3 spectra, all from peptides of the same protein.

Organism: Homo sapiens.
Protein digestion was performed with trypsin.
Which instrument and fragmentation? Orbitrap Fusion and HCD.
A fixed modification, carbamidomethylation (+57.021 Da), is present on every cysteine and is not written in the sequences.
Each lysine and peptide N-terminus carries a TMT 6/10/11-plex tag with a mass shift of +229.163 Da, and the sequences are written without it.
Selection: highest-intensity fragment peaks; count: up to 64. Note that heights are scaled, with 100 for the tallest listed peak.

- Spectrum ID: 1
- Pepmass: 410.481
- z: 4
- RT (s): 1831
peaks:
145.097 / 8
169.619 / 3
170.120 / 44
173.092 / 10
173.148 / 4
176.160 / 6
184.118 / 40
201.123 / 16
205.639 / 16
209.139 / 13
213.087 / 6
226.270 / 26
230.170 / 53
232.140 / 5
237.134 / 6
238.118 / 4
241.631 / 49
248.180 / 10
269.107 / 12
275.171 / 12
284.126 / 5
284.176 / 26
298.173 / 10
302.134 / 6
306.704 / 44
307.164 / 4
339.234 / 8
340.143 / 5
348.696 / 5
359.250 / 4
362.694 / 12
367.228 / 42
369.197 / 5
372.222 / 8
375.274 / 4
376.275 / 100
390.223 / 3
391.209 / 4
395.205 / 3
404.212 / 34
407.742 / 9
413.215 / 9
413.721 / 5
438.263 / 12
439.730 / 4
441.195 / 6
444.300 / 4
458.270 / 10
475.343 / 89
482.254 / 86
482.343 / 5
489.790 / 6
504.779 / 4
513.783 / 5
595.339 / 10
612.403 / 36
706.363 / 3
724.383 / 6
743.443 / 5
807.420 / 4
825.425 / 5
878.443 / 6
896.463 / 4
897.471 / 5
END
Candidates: {"HDLETAMHVK": "99%"}
Annotation: 145.097 is TA-28 internal, 173.092 is TA internal, 184.118 is b1^2, 209.139 is HV-28 internal, 230.170 is cleaved tag, 237.134 is HV internal, 241.631 is b2^2, 269.107 is MH internal, 284.126 is ETA-18 internal, 298.173 is b3^2, 302.134 is ETA internal, 306.704 is y3^2, 339.234 is a1, 340.143 is AMH internal, 359.250 is y1-17, 362.694 is b4^2, 367.228 is b1, 372.222 is y4^2, 376.275 is y1, 404.212 is b5-18^2, 407.742 is y5^2, 413.215 is b5^2, 439.730 is b6-18^2, 458.270 is y6^2, 475.343 is y2, 482.254 is b2, 513.783 is y7-18^2, 595.339 is b3, 612.403 is y3, 724.383 is b4, 743.443 is y4, 807.420 is b5-18, 825.425 is b5, 896.463 is b6

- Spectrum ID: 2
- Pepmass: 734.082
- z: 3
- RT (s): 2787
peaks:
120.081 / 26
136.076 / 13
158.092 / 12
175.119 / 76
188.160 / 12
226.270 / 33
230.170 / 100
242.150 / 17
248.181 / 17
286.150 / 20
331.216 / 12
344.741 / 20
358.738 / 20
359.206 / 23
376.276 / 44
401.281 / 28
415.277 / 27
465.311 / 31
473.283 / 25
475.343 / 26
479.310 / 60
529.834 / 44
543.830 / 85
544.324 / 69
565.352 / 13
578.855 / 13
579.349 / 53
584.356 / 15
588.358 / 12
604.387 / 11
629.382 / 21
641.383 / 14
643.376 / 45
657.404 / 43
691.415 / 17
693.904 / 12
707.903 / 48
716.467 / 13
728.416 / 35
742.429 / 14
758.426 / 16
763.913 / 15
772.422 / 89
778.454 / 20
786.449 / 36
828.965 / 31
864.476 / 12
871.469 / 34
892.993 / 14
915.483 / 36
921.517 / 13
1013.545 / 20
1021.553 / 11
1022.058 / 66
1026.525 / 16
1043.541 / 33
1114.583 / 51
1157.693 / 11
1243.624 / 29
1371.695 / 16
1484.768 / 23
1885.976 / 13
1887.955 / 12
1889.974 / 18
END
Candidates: {"EKLQEAQEELAGLQR": "99%"}
Annotation: 158.092 is y1-17, 175.119 is y1, 230.170 is cleaved tag, 242.150 is LQ internal, 286.150 is y2-17, 331.216 is a1, 358.738 is b2^2, 359.206 is b1, 415.277 is b3^2, 473.283 is y4, 479.310 is b4^2, 543.830 is b5^2, 544.324 is y5, 579.349 is b6^2, 643.376 is b7^2, 657.404 is y6, 707.903 is b8^2, 716.467 is b2, 728.416 is precursor-17^3, 763.913 is b9-17^2, 772.422 is b9^2, 786.449 is y7, 828.965 is b10^2, 864.476 is b11^2, 892.993 is b12^2, 915.483 is y8, 921.517 is y14^2, 1026.525 is y9-17, 1043.541 is y9, 1114.583 is y10, 1157.693 is b6, 1243.624 is y11, 1371.695 is y12, 1484.768 is y13

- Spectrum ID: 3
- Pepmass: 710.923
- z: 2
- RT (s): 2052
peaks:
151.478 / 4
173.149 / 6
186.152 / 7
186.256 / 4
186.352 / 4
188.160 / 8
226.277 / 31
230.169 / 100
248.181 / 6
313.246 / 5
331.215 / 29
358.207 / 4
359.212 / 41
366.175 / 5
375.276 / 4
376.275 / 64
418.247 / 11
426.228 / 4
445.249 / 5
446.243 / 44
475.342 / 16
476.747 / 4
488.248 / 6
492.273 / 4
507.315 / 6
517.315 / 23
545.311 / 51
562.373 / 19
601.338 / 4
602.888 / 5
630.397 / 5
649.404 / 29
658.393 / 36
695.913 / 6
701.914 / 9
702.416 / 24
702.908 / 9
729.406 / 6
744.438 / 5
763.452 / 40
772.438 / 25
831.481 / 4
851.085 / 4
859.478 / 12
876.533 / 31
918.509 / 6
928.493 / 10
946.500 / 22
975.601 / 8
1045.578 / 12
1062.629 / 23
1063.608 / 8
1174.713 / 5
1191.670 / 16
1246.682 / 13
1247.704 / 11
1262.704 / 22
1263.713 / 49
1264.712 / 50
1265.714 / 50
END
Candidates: {"ESVLNSSVK": "99%"}
Annotation: 230.169 is cleaved tag, 331.215 is a1, 359.212 is b1, 376.275 is y1, 418.247 is a2, 446.243 is b2, 475.342 is y2, 517.315 is a3, 545.311 is b3, 562.373 is y3, 630.397 is a4, 649.404 is y4, 658.393 is b4, 701.914 is precursor-18^2, 702.416 is precursor-17^2, 744.438 is a5, 763.452 is y5, 772.438 is b5, 859.478 is b6, 876.533 is y6, 918.509 is a7, 928.493 is b7-18, 946.500 is b7, 975.601 is y7, 1045.578 is b8, 1062.629 is y8

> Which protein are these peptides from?
CAP-Gly domain-containing linker protein 2 (CLIP2, Q9UDT6).

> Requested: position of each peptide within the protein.
ESVLNSSVK (189-197), HDLETAMHVK (671-680), EKLQEAQEELAGLQR (687-701).

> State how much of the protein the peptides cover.
34 of the 1046 residues, or 3%.